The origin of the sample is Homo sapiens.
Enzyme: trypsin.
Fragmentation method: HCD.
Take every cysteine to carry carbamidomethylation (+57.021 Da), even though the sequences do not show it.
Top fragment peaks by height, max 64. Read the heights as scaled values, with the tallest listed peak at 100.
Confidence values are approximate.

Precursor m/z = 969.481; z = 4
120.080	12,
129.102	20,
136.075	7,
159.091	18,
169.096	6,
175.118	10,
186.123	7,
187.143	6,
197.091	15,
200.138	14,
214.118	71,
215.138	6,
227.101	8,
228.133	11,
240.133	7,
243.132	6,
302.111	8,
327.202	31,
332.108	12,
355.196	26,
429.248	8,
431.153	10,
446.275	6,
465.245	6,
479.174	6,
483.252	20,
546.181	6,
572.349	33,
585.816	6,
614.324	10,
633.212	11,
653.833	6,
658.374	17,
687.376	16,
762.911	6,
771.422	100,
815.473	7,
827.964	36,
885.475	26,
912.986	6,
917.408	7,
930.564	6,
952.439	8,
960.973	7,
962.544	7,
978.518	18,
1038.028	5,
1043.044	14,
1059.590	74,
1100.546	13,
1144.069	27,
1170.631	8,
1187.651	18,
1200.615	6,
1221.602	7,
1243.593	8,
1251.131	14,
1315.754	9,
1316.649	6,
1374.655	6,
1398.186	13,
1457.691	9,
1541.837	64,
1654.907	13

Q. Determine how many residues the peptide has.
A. Peptide length = 32 residues.

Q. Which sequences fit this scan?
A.
1. VNLFTDFDKYMTISDEWDIPEKQPFKDLGNLR: 99%

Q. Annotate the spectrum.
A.
y13++: 771.422
y9: 1059.590
b2: 214.118
y13: 1541.837
y14++: 827.964
y5: 572.349
b3: 327.202
y19++: 1144.069
y15++: 885.475
int. PEK: 355.196
int. PEKQ: 483.252
imm W: 159.091
y10: 1187.651
y16++: 978.518
y11++: 658.374
y6: 687.376
b2-NH3: 197.091
y21++: 1251.131
int. NL-CO: 200.138
y17++: 1043.044
y14: 1654.907
y18++: 1100.546
y23++: 1398.186
imm F: 120.080
int. SDE: 332.108
int. NL: 228.133
y1: 175.118
int. DEW: 431.153
y11: 1315.754
b8: 952.439
b10: 1243.593
y10-NH3: 1170.631
int. WD: 302.111
int. PE: 227.101
imm Y: 136.075
y8: 962.544
y7: 815.473
a2: 186.123
int. TI: 215.138
int. TDFD: 479.174
y10-NH3++: 585.816
y13-NH3++: 762.911
int. TI-CO: 187.143
y20++: 1200.615
int. DEWD: 546.181
y22++: 1316.649